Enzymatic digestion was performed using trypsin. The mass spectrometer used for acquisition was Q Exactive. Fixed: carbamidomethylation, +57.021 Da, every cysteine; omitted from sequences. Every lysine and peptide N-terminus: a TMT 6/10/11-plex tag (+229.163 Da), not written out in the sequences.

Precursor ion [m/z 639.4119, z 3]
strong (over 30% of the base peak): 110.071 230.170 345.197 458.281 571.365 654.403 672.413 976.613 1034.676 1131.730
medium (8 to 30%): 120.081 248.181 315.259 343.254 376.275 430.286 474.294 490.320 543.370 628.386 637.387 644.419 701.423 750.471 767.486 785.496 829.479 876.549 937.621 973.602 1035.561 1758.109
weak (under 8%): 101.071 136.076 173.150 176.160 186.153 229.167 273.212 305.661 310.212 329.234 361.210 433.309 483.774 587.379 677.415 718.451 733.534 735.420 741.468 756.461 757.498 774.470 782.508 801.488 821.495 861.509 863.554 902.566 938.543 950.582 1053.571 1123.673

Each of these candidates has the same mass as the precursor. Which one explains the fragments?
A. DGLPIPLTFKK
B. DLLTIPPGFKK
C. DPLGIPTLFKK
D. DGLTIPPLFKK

B, namely DLLTIPPGFKK.

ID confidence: confident
Ion assignments:
120.081	imm(F)
230.170	cleaved tag
345.197	b1
376.275	y1
430.286	a2
458.281	b2
543.370	a3
571.365	b3
644.419	a4
654.403	b4-H2O
672.413	b4
733.534	y2
756.461	int PPGFK
757.498	a5
767.486	b5-H2O
785.496	b5
937.621	y4
1034.676	y5
1131.730	y6